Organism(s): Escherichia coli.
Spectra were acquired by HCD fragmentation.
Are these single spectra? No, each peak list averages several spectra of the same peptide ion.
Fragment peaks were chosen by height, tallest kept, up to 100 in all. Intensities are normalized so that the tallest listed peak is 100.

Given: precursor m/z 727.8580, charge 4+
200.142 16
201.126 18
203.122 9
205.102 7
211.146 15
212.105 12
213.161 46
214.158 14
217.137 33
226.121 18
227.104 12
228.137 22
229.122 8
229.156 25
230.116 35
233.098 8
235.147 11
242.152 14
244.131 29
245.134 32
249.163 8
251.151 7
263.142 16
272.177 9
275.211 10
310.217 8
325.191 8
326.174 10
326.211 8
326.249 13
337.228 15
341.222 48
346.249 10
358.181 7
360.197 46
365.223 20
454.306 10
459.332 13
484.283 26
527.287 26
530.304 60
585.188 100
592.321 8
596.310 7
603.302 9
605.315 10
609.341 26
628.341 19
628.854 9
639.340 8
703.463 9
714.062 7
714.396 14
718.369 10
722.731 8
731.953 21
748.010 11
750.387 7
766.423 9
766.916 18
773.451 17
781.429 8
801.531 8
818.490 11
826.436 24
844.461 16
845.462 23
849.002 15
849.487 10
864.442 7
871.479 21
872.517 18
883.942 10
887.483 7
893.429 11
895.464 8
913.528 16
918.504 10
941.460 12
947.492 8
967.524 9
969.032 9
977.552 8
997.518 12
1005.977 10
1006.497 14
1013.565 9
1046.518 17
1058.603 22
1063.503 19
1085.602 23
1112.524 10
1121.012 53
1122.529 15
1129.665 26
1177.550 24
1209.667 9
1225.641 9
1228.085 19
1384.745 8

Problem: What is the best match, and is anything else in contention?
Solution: LVQLTIDDEDDQRTDAMMDMLLAKK [very strong, 99%]

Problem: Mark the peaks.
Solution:
y2	275.211
y3	346.249
y4	459.332
y6	703.463
y7	818.490
y14²⁺	826.436
y15²⁺	883.942
y16²⁺	941.460
y17²⁺	1005.977
y18²⁺	1063.503
y19²⁺	1121.012
y20²⁺	1177.550
y21²⁺	1228.085
b2	213.161
b3	341.222
b4	454.306

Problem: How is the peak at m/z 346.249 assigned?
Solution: The signal at m/z 346.249 corresponds to y3, namely the last 3 residues (AKK), charge 1+.

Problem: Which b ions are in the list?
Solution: b2, b3 and b4.